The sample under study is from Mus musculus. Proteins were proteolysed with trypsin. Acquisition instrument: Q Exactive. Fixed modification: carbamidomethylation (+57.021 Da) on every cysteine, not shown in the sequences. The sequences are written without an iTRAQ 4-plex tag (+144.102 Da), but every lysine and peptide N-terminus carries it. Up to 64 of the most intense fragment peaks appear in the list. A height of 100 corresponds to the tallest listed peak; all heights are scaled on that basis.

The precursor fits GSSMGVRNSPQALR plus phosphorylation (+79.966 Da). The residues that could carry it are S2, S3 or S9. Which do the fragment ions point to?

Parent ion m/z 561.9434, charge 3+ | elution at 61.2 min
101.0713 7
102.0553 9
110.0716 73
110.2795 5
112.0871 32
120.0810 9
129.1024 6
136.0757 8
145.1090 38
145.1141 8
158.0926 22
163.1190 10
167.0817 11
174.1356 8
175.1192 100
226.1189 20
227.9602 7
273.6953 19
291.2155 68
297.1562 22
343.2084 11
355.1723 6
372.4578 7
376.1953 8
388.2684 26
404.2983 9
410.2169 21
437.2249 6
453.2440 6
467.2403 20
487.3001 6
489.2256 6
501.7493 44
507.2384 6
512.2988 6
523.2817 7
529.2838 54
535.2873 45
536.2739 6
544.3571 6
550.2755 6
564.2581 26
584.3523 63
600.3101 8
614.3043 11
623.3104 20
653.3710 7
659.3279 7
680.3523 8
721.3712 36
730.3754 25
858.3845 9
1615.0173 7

The assignment to S9 agrees with b7^2 at 410.2169, b8^2 at 467.2403 and b5 at 564.2581, while the assignment to S3 does not. b7^2 at 410.2169, b8^2 at 467.2403 and b5 at 564.2581 can be matched with the modification on S9, but not with it on S2. The modification is assigned to S9: GSSMGVRNS(+79.97)PQALR.

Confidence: 99%
Identified fragments: y1 (175.1192) | y4 (487.3001) | y5 (584.3523) | b3 (376.1953) | b4 (507.2384) | b5 (564.2581) | b7^2 (410.2169) | b8^2 (467.2403) | y1-NH3 (158.0926) | y6-H3PO4 (653.3710) | b4-H2O (489.2256) | b9-H3PO4^2 (501.7493) | b10-H3PO4^2 (550.2755) | b11-H3PO4^2 (614.3043) | a1 (174.1356) | precursor-H3PO4^3 (529.2838) | int(PQA) (297.1562) | Q immonium (101.0713) | R-NH3 immonium (112.0871) | intact tag (145.1090)